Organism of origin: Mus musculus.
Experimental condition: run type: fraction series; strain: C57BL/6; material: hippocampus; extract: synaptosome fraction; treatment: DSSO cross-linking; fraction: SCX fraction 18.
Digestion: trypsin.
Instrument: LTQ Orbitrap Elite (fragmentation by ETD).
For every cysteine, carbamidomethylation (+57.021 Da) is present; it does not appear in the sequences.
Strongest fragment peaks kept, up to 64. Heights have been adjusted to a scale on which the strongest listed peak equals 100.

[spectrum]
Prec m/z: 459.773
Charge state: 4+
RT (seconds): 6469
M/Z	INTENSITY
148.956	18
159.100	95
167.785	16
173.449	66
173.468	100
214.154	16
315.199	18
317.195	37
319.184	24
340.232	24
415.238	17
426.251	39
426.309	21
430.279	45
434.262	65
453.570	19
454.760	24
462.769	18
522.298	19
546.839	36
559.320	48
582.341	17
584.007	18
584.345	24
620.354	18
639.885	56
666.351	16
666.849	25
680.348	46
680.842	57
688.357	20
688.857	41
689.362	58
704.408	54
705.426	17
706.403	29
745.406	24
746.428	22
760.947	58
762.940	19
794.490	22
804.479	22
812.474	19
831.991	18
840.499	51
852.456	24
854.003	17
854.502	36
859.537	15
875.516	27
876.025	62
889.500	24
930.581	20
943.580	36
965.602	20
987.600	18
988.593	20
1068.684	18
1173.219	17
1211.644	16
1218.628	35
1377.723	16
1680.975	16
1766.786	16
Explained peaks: 317.20: z3, 159.10: z3(2+), 430.28: z4, 559.32: z5, 745.41: z6, 522.30: z9(2+), 706.40: z12(2+), 762.94: z13(2+), 812.47: z14(2+), 214.15: c2, 426.31: c4, 340.23: c6(2+), 794.49: c7, 546.84: c10(2+), 639.89: c11(2+), 704.41: c12(2+), 760.95: c13(2+), 804.48: c14(2+), 854.00: c15(2+)
Assignment: VPVIRPDVAKWELSVK
Posterior probability: 99%
Formula: C86H142N22O22 | Explained intensity: 33% | Cleavages seen: 11 of 15 | Source protein: Propionyl-CoA carboxylase alpha chain, mitochondrial (Pcca, Q91ZA3) | Location: 545-560 | Precursor neutral mass: 1835.063 Da